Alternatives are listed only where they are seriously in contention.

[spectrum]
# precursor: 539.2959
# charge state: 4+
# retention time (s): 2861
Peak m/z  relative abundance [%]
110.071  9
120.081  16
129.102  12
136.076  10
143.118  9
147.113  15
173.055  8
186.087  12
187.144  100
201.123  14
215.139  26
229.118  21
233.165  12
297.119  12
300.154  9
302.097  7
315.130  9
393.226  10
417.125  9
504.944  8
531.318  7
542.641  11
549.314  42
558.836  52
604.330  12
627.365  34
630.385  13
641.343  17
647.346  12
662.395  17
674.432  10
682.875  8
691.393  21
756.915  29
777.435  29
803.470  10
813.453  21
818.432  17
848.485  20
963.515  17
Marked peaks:
* 558.836 = y11++
* 627.365 = y12++
* 691.393 = y13++
* 756.915 = y14++
* 504.944 = y14+++
* 813.453 = y15++
* 542.641 = y15+++
* 604.330 = y17+++
* 647.346 = y18+++
* 215.139 = b2
* 682.875 = y13-NH3++
* 187.144 = a2
* 186.087 = int. GQ
* 297.119 = int. EGQ-H2O
* 300.154 = int. LEG
* 315.130 = int. EGQ
* 110.071 = imm. H
Top candidate: TLEGQLMQHPGLGIPRPGPR, high
Monoisotopic mass: 2153.1528 Da | Error: +0.8 ppm | Intensity explained: 53% | Protein: Unconventional myosin-XVIIIa (Myo18a, Q9JMH9) | Position in protein: 171-190 | Taxon: Mus musculus | Observed mass: 2153.154 Da | Order taken from the database: T1-L2, G4-Q5, P10-R20

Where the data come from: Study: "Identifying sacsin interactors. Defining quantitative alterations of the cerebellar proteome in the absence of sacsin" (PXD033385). Species in the dataset: Homo sapiens and Mus musculus. Sample conditions: strain: C57BL/6; material: cerebellum; genotype: wild type; extract: whole tissue lysate (8 M urea); method: Orbitrap Exploris 480. Proteolytic enzyme: trypsin. Tandem mass spectra were obtained by HCD.